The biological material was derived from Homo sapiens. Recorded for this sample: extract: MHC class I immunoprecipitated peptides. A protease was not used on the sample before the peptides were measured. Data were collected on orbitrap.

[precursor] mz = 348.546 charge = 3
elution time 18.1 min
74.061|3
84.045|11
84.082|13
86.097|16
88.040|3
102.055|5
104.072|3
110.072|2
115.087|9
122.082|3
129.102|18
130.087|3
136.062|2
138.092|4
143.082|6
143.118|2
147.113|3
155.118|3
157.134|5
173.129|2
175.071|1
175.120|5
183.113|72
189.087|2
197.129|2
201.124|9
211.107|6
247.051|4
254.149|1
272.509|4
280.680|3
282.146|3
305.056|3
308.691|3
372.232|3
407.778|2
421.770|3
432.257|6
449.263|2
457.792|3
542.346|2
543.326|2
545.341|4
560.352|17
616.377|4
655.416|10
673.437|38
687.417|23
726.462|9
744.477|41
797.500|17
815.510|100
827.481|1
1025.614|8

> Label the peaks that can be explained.
- 147.11: y1 +K
- 74.06: y1^2
- 432.26: y3 +RE
- 560.35: y4 +K
- 280.68: y4^2
- 673.44: y5 +L
- 744.48: y6 +A
- 815.51: y7 +A
- 272.51: y7^3
- 457.79: y8^2 +V
- 449.26: b8^2
- 129.10: y1-H2O
- 130.09: y1-NH3
- 542.35: y4-H2O
- 543.33: y4-NH3
- 726.46: y6-H2O
- 797.50: y7-H2O
- 211.11: b2-H2O
- 282.15: b3-H2O
- 102.06: a1
- 201.12: a2
- 115.09: int. AA-CO
- 143.08: int. AA
- 84.05: imm. E-H2O
- 84.08: imm. K-NH3
- 86.10: imm. L/I

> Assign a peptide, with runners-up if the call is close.
EVAALKREK, probability 99%